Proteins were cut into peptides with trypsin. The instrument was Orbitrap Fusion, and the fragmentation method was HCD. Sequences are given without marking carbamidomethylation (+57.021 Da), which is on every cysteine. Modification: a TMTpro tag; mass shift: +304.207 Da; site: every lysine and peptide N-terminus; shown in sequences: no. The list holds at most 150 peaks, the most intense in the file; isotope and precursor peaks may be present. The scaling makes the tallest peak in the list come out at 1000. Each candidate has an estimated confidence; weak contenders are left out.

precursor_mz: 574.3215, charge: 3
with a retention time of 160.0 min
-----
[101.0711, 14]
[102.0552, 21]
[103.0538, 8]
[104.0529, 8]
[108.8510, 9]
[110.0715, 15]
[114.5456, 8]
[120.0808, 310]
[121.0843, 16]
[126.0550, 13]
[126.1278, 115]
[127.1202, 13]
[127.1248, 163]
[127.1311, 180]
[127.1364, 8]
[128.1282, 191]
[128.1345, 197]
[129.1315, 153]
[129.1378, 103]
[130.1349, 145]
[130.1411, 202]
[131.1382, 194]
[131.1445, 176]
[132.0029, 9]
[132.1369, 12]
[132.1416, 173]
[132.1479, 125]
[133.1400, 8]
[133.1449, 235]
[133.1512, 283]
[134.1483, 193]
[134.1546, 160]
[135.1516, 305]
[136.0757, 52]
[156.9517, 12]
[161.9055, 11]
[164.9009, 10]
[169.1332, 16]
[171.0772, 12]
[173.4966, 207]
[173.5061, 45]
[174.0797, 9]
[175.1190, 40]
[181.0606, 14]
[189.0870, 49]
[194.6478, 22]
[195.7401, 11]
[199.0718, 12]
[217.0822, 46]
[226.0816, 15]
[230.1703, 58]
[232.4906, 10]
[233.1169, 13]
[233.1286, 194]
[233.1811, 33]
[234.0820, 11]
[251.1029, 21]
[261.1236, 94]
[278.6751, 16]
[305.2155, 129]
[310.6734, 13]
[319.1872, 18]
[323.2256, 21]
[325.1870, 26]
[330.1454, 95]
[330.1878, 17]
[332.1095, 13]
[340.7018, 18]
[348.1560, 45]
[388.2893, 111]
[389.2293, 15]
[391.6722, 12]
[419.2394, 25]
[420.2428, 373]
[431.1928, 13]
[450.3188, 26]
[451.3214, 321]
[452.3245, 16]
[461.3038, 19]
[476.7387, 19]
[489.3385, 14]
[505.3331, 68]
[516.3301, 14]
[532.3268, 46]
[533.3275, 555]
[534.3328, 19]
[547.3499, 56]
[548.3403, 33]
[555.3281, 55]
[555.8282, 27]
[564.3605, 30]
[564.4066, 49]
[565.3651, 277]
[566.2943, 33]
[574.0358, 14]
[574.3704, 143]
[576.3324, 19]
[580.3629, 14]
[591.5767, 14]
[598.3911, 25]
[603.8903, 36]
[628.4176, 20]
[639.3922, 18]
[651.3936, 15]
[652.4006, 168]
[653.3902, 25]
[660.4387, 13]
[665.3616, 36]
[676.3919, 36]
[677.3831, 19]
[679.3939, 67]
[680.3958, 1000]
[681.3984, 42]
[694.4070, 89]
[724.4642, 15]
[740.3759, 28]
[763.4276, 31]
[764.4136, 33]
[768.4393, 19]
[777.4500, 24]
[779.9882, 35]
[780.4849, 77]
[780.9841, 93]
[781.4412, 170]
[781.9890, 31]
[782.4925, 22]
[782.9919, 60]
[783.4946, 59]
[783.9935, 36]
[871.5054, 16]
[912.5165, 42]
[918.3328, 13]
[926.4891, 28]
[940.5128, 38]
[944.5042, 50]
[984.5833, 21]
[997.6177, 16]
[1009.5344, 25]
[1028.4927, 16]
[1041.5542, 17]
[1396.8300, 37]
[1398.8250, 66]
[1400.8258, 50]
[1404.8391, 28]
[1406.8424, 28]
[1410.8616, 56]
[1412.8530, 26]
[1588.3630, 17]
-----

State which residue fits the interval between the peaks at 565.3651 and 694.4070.
The separation is 129.0419, consistent with glutamate (E) at residue mass 129.0426.

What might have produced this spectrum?
1. DIFPYSENK 99%

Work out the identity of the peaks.
102.06 = E immonium | 120.08 = F immonium | 121.08 = F immonium isotope | 126.13 = tag reporter | 127.12 = tag reporter | 127.12 = tag reporter | 127.13 = tag reporter | 127.14 = tag reporter | 128.13 = tag reporter | 128.13 = tag reporter | 129.13 = tag reporter | 129.14 = tag reporter | 130.13 = tag reporter | 130.14 = tag reporter | 131.14 = tag reporter | 131.14 = tag reporter | 132.14 = tag reporter | 132.14 = tag reporter | 132.15 = tag reporter | 133.14 = tag reporter | 133.14 = tag reporter | 133.15 = tag reporter | 134.15 = tag reporter | 134.15 = tag reporter | 135.15 = tag reporter | 136.08 = Y immonium | 189.09 = int. SE-CO | 199.07 = int. SE-H2O | 217.08 = int. SE | 233.13 = int. PY-CO | 251.10 = int. YS | 261.12 = int. PY | 305.22 = tag ion | 330.15 = int. PYS-H2O | 348.16 = int. PYS | 420.24 = b1 | 451.32 = y1 | 452.32 = y1 isotope | 505.33 = a2 | 533.33 = b2 | 534.33 = b2 isotope | 548.34 = y2-NH3 | 565.37 = y2 | 652.40 = a3 | 676.39 = y3-H2O | 677.38 = y3-NH3 | 680.40 = b3 | 681.40 = b3 isotope | 694.41 = y3 | 763.43 = y4-H2O | 764.41 = y4-NH3 | 777.45 = b4 | 781.44 = y4 | 912.52 = a5 | 926.49 = y5-H2O | 940.51 = b5 | 944.50 = y5 | 1009.53 = b6-H2O | 1041.55 = y6

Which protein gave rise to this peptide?
PC4 and SFRS1-interacting protein (Psip1, Q99JF8), residues 57 to 65.

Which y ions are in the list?
y1, y2, y3, y4, y5 and y6.

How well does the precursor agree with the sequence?
Error +5.7 ppm vs. calculated m/z 574.3182.

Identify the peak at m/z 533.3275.
mz=533.3275; ion=b2; description=the first 2 residues (DI), charge 1+